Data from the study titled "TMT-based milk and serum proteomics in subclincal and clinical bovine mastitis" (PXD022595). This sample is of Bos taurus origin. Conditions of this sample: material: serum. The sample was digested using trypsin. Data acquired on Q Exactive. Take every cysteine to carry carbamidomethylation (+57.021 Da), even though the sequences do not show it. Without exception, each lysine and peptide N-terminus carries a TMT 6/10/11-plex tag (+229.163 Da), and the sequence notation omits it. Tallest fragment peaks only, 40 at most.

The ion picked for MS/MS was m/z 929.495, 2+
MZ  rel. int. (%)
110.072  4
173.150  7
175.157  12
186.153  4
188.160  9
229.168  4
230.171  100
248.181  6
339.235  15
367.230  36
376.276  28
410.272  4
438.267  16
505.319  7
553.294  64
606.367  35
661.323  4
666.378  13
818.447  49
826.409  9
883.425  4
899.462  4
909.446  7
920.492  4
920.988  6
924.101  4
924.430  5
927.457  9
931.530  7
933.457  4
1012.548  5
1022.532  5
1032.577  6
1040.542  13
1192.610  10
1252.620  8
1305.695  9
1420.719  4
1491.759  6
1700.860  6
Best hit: HADICTLPDTEK (almost certain)
Theoretical neutral mass: 1856.9708 Da
Matched intensity: 88%
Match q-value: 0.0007
Specificity: one end was not made by the enzyme
Marked peaks: 110.072 imm. H, 230.171 tag ion, 339.235 a1, 367.230 b1, 376.276 y1, 410.272 a2, 438.267 b2, 505.319 y2, 553.294 b3, 606.367 y3, 666.378 b4, 818.447 y5, 826.409 b5, 899.462 a6, 909.446 b6-H2O, 920.492 parent-H2O(2+), 920.988 parent-NH3(2+), 927.457 b6, 931.530 y6, 1012.548 a7, 1022.532 b7-H2O, 1032.577 y7, 1040.542 b7, 1192.610 y8, 1252.620 b9, 1305.695 y9, 1420.719 y10, 1491.759 y11